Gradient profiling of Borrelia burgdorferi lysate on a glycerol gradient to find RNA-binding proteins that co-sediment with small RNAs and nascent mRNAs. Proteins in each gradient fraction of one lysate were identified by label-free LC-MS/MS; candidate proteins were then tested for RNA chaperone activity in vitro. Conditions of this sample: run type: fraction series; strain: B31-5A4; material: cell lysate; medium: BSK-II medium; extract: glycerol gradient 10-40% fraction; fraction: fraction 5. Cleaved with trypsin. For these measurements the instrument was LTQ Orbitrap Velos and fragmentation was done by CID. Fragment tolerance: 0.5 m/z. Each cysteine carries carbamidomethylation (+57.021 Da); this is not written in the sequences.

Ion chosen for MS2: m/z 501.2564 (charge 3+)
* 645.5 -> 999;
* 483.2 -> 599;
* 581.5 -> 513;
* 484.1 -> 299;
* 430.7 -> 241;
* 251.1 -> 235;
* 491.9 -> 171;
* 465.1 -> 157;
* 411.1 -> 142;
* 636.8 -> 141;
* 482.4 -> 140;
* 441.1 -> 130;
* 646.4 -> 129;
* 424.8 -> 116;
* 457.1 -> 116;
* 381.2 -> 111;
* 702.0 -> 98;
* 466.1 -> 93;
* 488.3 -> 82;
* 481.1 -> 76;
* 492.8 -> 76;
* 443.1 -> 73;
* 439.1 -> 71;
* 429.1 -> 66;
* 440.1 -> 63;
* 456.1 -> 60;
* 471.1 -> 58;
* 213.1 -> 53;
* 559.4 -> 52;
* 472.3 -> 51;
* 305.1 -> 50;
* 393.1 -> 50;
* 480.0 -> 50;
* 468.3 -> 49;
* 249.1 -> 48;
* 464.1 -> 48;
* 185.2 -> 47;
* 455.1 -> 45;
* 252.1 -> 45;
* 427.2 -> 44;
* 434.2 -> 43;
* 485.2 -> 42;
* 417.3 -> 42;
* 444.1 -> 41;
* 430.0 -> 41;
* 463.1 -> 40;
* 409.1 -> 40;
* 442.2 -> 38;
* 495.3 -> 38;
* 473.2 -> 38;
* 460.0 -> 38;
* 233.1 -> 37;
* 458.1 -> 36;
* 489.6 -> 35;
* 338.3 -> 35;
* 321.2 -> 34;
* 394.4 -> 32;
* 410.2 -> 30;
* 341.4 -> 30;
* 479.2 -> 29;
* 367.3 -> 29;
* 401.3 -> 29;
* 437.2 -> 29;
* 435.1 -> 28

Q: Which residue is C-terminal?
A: The residue is arginine (R).

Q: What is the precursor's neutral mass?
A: By the relation M = (m/z − 1.00728) × 3, M is 1500.747 Da.

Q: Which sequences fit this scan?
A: VLQGEREMAAQNR
Probability correct: 99%
Other contenders: none found

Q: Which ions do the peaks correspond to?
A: 213.1 (b2), 341.4 (b3), 381.2 (b4-NH3), 417.3 (y3), 430.7 (y11^3), 488.3 (y4 or y8^2), 559.4 (y5), 581.5 (y10^2), 645.5 (y11^2), 702.0 (y12^2)

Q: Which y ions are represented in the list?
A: y3, y5, y10, y11 and y12.

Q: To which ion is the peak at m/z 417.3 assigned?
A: m/z 417.3 is due to y3, that is, the last 3 residues (QNR), charge 1+.

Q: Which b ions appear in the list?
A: b2 and b3.

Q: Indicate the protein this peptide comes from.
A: Chaperone protein DnaK (dnaK, P0C922), residues 435 to 447.